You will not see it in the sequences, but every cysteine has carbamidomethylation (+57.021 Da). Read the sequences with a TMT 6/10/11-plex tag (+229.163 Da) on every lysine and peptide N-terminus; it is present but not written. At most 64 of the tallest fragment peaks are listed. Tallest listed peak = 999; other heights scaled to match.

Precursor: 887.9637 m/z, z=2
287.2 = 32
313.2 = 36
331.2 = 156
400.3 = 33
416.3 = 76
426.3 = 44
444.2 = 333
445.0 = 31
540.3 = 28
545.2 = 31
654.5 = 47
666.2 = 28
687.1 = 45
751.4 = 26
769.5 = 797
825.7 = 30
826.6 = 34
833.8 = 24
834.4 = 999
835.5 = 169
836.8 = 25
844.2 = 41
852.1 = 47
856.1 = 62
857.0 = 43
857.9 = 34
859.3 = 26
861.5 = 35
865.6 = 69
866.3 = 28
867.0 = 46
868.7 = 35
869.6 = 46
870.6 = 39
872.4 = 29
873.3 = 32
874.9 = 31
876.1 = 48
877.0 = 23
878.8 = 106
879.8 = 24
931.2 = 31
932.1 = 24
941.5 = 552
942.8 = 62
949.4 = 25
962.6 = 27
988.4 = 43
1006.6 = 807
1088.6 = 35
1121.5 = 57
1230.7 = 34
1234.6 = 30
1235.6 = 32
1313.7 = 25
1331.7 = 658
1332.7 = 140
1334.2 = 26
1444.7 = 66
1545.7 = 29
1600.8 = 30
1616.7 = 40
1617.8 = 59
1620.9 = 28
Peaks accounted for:
* 540.3 = y4+
* 834.4 = y6+ +FF
* 949.4 = y7+ +N(deam)
* 1006.6 = y8+ +G
* 1121.5 = y9+ +D
* 1234.6 = y10+ +I
* 1331.7 = y11+ +P
* 1444.7 = y12+ +I
* 331.2 = b1+ +T
* 444.2 = b2+ +I
* 654.5 = b4+ +PI
* 769.5 = b5+ +D
* 826.6 = b6+ +G
* 941.5 = b7+ +N(deam)
* 1088.6 = b8+ +F
* 1235.6 = b9+ +F
* 1600.8 = b12+ +TYT
* 1313.7 = y11-H2O+
* 426.3 = b2-H2O+
* 416.3 = a2+
* 878.8 = precursor-H2O++
* 445.0 = b2+ isotope
* 835.5 = y6+ isotope
* 1332.7 = y11+ isotope
Possible peptides:
* TIPIDGN(deam)FFTYTR: 99%
Mods: deamidation on N7; Formula: C80[13C]4H124N17[15N]O24; Monoisotopic mass: 1773.9140 Da; Mass error: -0.7 ppm; Intensity explained: 78%; Stretches of unproven order: T10-T12

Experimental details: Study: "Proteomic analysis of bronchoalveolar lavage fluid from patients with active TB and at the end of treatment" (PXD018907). Species of origin: Homo sapiens. Sample details: material: bronchoalveolar lavage fluid supernatant; mixed groups: active TB pretreatment and end of treatment in one TMT set; extract: albumin and IgG depleted, C18 StageTip fractionated peptides; fraction: fraction 5. Digest: trypsin. Instrument: Orbitrap Fusion Lumos; fragmentation: CID. Fragment tolerance: 0.5 m/z.